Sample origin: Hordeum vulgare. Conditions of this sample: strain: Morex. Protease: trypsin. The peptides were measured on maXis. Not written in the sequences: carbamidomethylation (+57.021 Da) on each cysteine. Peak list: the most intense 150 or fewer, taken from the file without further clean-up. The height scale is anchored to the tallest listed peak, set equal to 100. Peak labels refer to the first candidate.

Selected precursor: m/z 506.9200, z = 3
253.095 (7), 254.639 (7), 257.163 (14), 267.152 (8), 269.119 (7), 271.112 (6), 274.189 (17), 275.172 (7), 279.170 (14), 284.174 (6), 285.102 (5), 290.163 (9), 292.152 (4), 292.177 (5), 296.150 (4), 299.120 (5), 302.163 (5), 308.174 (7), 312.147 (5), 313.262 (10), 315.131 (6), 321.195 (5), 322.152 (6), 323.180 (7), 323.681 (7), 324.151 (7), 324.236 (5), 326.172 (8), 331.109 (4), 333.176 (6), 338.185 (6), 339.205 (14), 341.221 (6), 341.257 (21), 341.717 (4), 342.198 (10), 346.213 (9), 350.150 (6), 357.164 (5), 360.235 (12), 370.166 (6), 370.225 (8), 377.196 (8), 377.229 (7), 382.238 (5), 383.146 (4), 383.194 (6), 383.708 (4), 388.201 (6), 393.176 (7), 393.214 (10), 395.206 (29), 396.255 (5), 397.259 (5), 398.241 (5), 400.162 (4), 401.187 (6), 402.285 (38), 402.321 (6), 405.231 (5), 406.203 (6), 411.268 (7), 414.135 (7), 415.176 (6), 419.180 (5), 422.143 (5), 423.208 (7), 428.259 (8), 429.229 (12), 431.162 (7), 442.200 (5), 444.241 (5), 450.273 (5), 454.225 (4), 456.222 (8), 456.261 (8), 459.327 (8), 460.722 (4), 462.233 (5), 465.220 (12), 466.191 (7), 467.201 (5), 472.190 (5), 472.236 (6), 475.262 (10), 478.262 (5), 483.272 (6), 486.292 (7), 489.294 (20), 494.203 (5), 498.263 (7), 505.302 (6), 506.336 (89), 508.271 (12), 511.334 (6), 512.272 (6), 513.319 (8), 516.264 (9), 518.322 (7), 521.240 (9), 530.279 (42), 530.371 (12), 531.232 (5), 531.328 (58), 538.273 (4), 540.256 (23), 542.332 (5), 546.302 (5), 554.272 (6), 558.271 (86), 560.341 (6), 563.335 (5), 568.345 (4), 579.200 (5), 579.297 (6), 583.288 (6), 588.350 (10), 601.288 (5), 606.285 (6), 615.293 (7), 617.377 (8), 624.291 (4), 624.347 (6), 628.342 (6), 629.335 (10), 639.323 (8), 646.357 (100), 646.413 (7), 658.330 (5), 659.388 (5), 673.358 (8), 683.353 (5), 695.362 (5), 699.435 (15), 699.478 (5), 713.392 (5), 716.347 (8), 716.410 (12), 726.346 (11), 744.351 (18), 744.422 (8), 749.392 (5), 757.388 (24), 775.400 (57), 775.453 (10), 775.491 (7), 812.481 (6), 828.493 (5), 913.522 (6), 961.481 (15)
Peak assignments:
- 274.189: y2
- 402.285: y3
- 531.328: y4
- 646.357: y5
- 775.400: y6
- 388.201: y6 2+
- 961.481: y7
- 338.185: b3
- 395.206: b4
- 558.271: b5
- 744.351: b6
- 257.163: y2-NH3
- 513.319: y4-H2O
- 628.342: y5-H2O
- 629.335: y5-NH3
- 757.388: y6-H2O
- 472.236: y7-H2O 2+
- 377.196: b4-H2O
- 540.256: b5-H2O
- 726.346: b6-H2O
- 530.279: a5
- 350.150: internal YW
- 431.162: internal WED
Putative IDs:
* HSLGYWEDEKVR [confident, 99%]
Mods: none
Molecular formula: C68H99N19O21
Calculated mass: 1517.7263 Da
Matched intensity: 38%
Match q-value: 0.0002
Order taken from the database: H1-L3, V11-R12